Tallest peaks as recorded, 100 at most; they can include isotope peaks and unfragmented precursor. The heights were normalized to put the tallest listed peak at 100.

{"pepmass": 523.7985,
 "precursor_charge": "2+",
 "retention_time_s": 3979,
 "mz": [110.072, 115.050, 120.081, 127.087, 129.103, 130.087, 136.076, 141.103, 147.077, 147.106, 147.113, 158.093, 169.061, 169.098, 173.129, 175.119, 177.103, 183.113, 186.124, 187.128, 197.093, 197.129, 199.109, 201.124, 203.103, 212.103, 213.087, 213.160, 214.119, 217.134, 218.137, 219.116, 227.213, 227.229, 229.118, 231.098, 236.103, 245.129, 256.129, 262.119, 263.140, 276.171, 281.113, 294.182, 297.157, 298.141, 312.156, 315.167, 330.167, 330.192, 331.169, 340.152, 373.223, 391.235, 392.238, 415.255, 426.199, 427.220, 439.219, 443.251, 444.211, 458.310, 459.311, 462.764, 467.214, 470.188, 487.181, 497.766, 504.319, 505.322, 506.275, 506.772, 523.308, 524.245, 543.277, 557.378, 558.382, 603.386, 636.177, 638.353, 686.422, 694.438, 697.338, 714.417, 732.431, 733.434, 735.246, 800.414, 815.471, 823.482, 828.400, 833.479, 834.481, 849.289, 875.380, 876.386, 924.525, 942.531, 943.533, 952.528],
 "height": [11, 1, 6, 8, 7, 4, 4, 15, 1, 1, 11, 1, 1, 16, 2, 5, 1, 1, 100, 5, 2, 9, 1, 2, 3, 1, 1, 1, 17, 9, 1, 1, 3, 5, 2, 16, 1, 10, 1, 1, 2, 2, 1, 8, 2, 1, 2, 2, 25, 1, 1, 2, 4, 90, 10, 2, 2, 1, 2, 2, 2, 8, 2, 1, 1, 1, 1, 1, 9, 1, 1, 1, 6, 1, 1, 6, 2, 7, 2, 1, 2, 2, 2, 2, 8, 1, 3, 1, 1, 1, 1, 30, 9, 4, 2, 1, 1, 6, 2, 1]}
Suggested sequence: NVTEVIPFK (99%)
Elemental formula: C49H79N11O14
Calculated mass: 1045.5808 Da
Explained intensity: 72%
Cleavages seen: 7 of 8
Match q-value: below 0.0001
Protein: Ribosomal L1 domain-containing protein 1 (rsl1d1, F1R8M8)
Location: 115-123
Species: Danio rerio
Neutral mass: 1045.582 Da
Residues whose order the peaks leave open: N1-V2
Interpreted peaks: Imm-F (120.08) | y1-18 (129.10) | y1-17 (130.09) | y1 (147.11) | internal VT-28 (173.13) | internal VT-18 (183.11) | a2 (186.12) | a2+i (187.13) | b2-17 (197.09) | internal VT (201.12) | internal TE-28 (203.10) | internal TE-18 (213.09) | internal VI (213.16) | b2 (214.12) | internal PF-28 (217.13) | internal PF-28+i (218.14) | internal EV (229.12) | internal TE (231.10) | internal PF (245.13) | y2-18 (276.17) | y2 (294.18) | b3-18 (297.16) | b3-17 (298.14) | internal VTE-18 (312.16) | b3 (315.17) | internal VTE (330.17) | internal VTE+i (331.17) | y3-18 (373.22) | y3 (391.24) | y3+i (392.24) | b4-18 (426.20) | internal TEVI (443.25) | b4 (444.21) | y4 (504.32) | y4+i (505.32) | b5 (543.28) | y5 (603.39) | b6-18 (638.35) | y6-18 (714.42) | y6 (732.43) | y6+i (733.43) | y7-18 (815.47) | y7 (833.48) | y7+i (834.48)

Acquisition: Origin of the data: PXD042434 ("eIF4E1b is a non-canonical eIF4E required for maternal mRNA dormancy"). The sample was prepared from Danio rerio. Digest: trypsin. For these spectra the fragmentation method was HCD.